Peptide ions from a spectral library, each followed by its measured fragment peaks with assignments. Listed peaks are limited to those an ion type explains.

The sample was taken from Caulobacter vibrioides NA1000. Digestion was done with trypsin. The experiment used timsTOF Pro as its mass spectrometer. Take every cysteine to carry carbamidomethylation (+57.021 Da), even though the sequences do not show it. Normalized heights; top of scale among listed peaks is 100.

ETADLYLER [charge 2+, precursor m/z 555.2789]
580.309 | 100 = y4
693.393 | 63 = y5
417.245 | 55 = y3
879.458 | 50 = y7
808.421 | 50 = y6
399.151 | 25 = b4-H2O
304.159 | 10 = y2
980.501 | 8 = y8
512.239 | 8 = b5-H2O
213.087 | 6 = b2-H2O
231.097 | 5 = b2
962.500 | 5 = y8-H2O
288.119 | 4 = TAD internal
417.160 | 4 = b4
861.437 | 4 = y7-H2O
302.131 | 4 = b3
481.745 | 3 = y8-H2O(2+)
675.292 | 3 = b6-H2O
406.200 | 3 = YLE internal
How sure: confident, 99%

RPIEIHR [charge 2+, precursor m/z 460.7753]
920.543 | 100 = p
764.445 | 15 = y6
746.432 | 10 = b6
609.372 | 7 = b5
496.290 | 6 = b4
667.388 | 4 = y5
425.261 | 3 = y3
295.151 | 3 = y2-NH3
581.380 | 3 = a5
468.293 | 3 = a4
340.184 | 2 = PIE internal
554.301 | 2 = y4
479.260 | 2 = b4-NH3
312.174 | 2 = y2
451.772 | 1 = p-H2O(2+)
592.343 | 1 = b5-NH3
How sure: confident, 99%

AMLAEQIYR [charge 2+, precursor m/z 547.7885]
779.403 | 100 = y6
892.489 | 69 = y7
708.366 | 56 = y5
579.324 | 41 = y4
562.298 | 13 = y4-NH3
316.167 | 11 = b3
451.260 | 10 = y3
338.186 | 6 = y2
691.346 | 6 = y5-NH3
875.456 | 5 = y7-NH3
321.157 | 5 = y2-NH3
442.226 | 5 = LAEQ internal
245.129 | 4 = ML internal
539.275 | 4 = p-NH3(2+)
277.156 | 3 = IY internal
How sure: confident, 99%

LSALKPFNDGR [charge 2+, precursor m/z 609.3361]
1217.671 | 100 = p
705.331 | 84 = y6
1104.579 | 19 = y10
833.427 | 17 = y7
254.149 | 14 = b3-H2O
357.250 | 7 = a4
688.311 | 7 = y6-NH3
600.330 | 6 = p-H2O(2+)
509.275 | 6 = y9(2+)
272.157 | 5 = b3
417.212 | 5 = y7(2+)
242.184 | 4 = LK internal
385.246 | 4 = b4
986.534 | 3 = b9
1017.548 | 3 = y9
513.335 | 2 = b5
232.139 | 2 = y2
347.169 | 2 = y3
544.288 | 2 = y10-NH3(2+)
How sure: confident, 99%

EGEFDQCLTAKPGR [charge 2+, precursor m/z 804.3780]
1607.752 | 100 = p
329.194 | 16 = y3
629.374 | 11 = y6
528.327 | 10 = y5
457.292 | 6 = y4
902.485 | 5 = y8
560.194 | 3 = b5-H2O
742.463 | 3 = y7
1145.577 | 3 = y10
611.373 | 2 = y6-H2O
312.164 | 2 = y3-NH3
848.283 | 2 = b7-H2O
507.267 | 2 = y9-NH3(2+)
646.829 | 2 = y11(2+)
506.767 | 1 = y9-H2O(2+)
445.168 | 1 = b4-H2O
How sure: confident, 99%